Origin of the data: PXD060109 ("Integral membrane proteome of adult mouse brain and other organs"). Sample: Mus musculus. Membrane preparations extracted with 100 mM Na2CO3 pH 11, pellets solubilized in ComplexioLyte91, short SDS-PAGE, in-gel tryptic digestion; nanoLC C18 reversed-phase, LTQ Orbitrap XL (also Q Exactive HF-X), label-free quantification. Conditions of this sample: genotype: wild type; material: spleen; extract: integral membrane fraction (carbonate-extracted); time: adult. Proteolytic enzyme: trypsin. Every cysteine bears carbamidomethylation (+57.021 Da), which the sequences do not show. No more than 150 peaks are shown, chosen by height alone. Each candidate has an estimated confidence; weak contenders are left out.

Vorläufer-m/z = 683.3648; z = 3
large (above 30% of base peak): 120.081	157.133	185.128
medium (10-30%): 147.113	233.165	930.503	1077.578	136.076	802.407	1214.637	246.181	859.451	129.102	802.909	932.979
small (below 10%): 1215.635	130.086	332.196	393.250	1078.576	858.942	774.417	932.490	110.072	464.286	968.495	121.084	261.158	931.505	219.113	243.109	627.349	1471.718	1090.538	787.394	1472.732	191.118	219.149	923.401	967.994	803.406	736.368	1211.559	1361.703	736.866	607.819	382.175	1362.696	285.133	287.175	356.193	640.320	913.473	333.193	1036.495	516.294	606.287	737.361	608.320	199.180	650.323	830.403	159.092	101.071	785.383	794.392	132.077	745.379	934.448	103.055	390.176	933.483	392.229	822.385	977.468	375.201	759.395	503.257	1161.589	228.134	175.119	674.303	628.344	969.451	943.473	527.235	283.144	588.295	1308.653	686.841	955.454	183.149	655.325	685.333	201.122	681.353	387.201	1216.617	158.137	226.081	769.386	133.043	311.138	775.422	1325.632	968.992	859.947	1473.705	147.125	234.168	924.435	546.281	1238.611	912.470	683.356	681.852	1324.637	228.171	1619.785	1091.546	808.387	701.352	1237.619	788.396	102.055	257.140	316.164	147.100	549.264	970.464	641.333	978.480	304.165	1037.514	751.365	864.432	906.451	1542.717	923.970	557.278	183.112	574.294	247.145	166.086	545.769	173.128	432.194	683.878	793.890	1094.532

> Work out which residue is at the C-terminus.
K = lysine.

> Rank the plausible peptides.
LAFLNQFHFGVFYAFVK
How sure: firm

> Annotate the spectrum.
101.071: Q immonium; 110.072: H immonium; 120.081: F immonium; 121.084: F immonium M+1; 129.102: y1-H2O; 130.086: y1-NH3; 136.076: Y immonium; 147.113: y1; 157.133: a2; 158.137: a2 M+1; 185.128: b2; 191.118: AF-CO internal; 219.113: AF internal; 219.149: VF-CO internal; 228.134: LN internal; 228.171: y2-H2O; 233.165: FL-CO internal; 234.168: FL-CO internal M+1; 243.109: NQ internal; 246.181: y2; 247.145: VF internal; 257.140: FH-CO internal; 261.158: FL internal; 283.144: FY-CO internal; 285.133: FH internal; 304.165: FGV internal; 311.138: FY internal; 332.196: b3; 356.193: LNQ internal; 375.201: FLN internal; 382.175: FYA internal; 390.176: NQF internal; 393.250: y3; 464.286: y4; 503.257: FLNQ internal; 527.235: NQFH internal; 588.295: b10++; 607.819: y10++; 608.320: y10++ M+1; 627.349: y5; 681.353: y11++; 681.852: y11++ M+1; 745.379: y12++; 774.417: y6; 775.422: y6 M+1; 793.890: y13-NH3++; 802.407: y13++; 802.909: y13++ M+1; 803.406: y13++ M+2; 858.942: y14++; 859.451: y14++ M+1; 859.947: y14++ M+2; 913.473: y8-NH3; 923.970: y15-NH3++; 930.503: y8; 931.505: y8 M+1; 932.490: y15++; 967.994: y16++; 968.495: y16++ M+1; 968.992: y16++ M+2; 1077.578: y9; 1078.576: y9 M+1; 1214.637: y10; 1215.635: y10 M+1; 1361.703: y11; 1362.696: y11 M+1

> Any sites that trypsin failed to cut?
None present.